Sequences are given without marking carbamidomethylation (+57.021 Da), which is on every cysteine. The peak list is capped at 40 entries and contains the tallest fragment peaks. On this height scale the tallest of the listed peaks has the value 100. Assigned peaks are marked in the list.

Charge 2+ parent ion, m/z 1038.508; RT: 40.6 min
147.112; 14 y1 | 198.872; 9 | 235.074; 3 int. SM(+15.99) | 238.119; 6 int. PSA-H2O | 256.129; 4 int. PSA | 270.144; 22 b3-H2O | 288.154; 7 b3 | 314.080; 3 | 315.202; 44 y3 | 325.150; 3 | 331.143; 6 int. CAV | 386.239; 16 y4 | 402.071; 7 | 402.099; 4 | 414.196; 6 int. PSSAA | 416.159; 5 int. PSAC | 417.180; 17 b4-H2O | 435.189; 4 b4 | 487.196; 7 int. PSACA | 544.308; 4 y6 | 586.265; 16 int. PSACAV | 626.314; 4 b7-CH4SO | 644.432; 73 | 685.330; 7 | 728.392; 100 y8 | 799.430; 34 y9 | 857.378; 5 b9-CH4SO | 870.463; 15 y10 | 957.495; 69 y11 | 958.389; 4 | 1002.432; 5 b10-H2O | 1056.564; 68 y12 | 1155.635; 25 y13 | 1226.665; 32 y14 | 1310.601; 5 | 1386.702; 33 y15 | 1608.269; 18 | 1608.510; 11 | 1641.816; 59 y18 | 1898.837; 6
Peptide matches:
- LSSM(+15.99)PSACAVVSAAPSSAAPAK	firm
Modified residues: oxidation on M4
Molecular formula: C86H146N24O31S2
Calculated mass: 2075.0027 Da
Source protein: Large ribosomal subunit protein P2 (G4VFI4)
Organism: Schistosoma mansoni
Observed mass: 2075.001 Da

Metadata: Species: Schistosoma mansoni. Reanalysis of shotgun proteomics data from dissected esophageal fragments of adult Schistosoma mansoni worms, aimed at characterising esophageal gland proteins (such as MEG proteins) as potential vaccine antigens. The original design compared esophageal fragments with the posterior male body as a reference proteome. Recorded for this sample: material: esophageal fragment of adult worm; time: adult, 45 days after mouse infection. Enzyme used for proteolysis: trypsin. Measurements were performed with Q Exactive HF as the instrument.